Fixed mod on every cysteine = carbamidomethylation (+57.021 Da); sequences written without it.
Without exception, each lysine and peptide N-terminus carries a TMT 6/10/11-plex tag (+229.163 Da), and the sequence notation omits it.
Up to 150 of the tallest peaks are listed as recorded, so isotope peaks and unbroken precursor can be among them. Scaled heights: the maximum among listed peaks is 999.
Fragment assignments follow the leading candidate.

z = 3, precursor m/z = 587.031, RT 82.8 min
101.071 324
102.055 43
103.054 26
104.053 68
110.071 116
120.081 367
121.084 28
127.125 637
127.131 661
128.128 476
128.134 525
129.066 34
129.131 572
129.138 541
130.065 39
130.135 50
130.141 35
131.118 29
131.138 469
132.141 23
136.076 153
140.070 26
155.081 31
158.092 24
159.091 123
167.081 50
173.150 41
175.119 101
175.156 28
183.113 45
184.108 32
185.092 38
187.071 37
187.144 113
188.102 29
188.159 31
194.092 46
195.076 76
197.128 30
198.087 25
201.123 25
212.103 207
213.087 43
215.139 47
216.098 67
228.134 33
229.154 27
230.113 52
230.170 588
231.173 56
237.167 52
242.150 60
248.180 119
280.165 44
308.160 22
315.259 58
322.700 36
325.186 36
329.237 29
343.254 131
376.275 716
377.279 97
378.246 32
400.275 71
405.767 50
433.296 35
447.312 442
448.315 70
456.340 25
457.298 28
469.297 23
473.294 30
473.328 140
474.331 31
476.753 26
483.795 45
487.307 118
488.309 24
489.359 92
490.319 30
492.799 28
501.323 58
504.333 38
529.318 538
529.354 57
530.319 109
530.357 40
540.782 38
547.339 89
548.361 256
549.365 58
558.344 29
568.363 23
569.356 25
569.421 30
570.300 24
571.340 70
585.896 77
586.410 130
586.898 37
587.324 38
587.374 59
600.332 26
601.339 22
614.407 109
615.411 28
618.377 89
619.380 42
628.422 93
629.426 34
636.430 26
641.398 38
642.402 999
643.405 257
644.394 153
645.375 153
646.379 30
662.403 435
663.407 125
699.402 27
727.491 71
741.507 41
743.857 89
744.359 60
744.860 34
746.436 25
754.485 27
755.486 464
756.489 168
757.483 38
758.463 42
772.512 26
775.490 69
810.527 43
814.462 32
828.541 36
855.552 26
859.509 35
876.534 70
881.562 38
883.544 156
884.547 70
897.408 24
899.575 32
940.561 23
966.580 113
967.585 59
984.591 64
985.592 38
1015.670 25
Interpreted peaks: 376.28 y1; 447.31 y2; 548.36 y3; 662.40 y4; 775.49 y5; 876.53 y6; 343.25 b1; 400.28 b2; 529.32 b3; 642.40 b4; 755.49 b5; 883.54 b6; 984.59 b7; 644.39 y4-H2O; 645.38 y4-NH3; 322.70 y4-H2O(2+); 757.48 y5-H2O; 758.46 y5-NH3; 859.51 y6-NH3; 966.58 b7-H2O; 315.26 a1; 501.32 a3; 614.41 a4; 727.49 a5; 855.55 a6; 187.07 int GE; 187.14 int TL-CO; 188.10 int NT-CO; 197.13 int TL-H2O; 198.09 int NT-H2O; 212.10 int QT-H2O; 215.14 int TL; 216.10 int NT; 228.13 int LN; 230.11 int QT; 242.15 int IQ; 101.07 immonium Q; 102.06 immonium E; 230.17 whole tag; 127.13 tag reporter; 127.13 tag reporter; 128.13 tag reporter; 128.13 tag reporter; 129.13 tag reporter; 129.14 tag reporter; 130.14 tag reporter; 130.14 tag reporter; 131.14 tag reporter; 132.14 tag reporter 13C; 231.17 whole tag 13C; 377.28 y1 13C; 448.32 y2 13C; 530.32 b3 13C; 549.37 y3 13C; 615.41 a4 13C; 643.41 b4 13C; 646.38 y4-NH3 13C; 663.41 y4 13C; 756.49 b5 13C; 884.55 b6 13C; 967.59 b7-H2O 13C; 985.59 b7 13C
Leading candidate: IGELIQTLNTAK
P(correct): 0.99
Not ruled out: none
Calculated mass: 1758.0657 Da | Share of listed intensity explained: 73% | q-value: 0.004 | Source protein: Triosephosphate isomerase (TPI1, A0A669F7U7) | Species: Oreochromis niloticus | Observed mass: 1758.071 Da | Cleavage: one end was not made by the enzyme | Order not fixed by the main ion series: none

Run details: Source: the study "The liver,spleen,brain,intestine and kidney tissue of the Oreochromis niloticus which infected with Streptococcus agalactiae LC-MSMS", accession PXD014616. Derived from Oreochromis niloticus niloticus. The sample: fraction: 10. Digestion: trypsin. How were the spectra acquired? On Q Exactive, using HCD.